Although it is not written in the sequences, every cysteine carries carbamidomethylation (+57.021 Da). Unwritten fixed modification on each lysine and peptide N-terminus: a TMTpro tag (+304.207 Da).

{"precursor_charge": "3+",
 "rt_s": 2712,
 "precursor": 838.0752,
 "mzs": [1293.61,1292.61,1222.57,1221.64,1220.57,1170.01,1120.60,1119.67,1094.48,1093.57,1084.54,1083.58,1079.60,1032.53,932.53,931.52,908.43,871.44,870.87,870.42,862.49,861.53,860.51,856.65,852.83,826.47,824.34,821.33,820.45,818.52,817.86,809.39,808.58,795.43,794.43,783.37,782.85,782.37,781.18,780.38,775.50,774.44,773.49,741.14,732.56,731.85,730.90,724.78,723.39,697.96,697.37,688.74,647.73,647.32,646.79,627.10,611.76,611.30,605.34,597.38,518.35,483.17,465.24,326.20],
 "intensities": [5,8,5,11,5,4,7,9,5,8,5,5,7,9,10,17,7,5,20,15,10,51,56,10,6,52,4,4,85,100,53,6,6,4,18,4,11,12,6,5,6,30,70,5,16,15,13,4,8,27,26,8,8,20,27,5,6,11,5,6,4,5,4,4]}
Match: SSADDQGQQATSTASPASTELR (confidence 99%)
Elemental formula: C94[13C]7H167N29[15N]2O43
Theoretical neutral mass: 2511.2010 Da
Error: +1.1 ppm
Backbone bonds with an ion: 12 of 21
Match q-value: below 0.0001
Source protein: Phosphoenolpyruvate carboxylase (ppc, A0A291Q9V6)
Position in protein: 2-23
Observed mass: 2511.204 Da
Order taken from the database: S1-D5, G7-Q8, P16-A17, T19-R22
Assignments: 518.35 (y4), 605.34 (y5), 773.49 (y7), 860.51 (y8), 931.52 (y9), 1032.53 (y10), 1119.67 (y11), 1220.57 (y12), 780.38 (b5), 908.43 (b6), 1093.57 (b8), 1221.64 (b9), 1292.61 (b10), 697.37 (b11^2), 741.14 (b12^2), 870.87 (b15^2), 647.32 (b4-H2O), 731.85 (b12-H2O^2), 782.37 (b13-H2O^2), 817.86 (b14-H2O^2), 611.30 (y12^2 or b9^2), 646.79 (y13^2 or b10^2), 932.53 (y9 13C), 1094.48 (b8 13C), 1120.60 (y11 13C), 1222.57 (b9 13C), 1293.61 (b10 13C)

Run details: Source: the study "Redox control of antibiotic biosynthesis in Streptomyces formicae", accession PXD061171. Species sampled: Streptomyces formicae. Conditions of this sample: material: whole-cell biomass; medium: SFM agar; time: 5 days growth. Proteins were subjected to digestion with trypsin. How were the spectra acquired? On Orbitrap Eclipse, using CID. Low-resolution MS/MS; allow 0.5 m/z on fragment masses.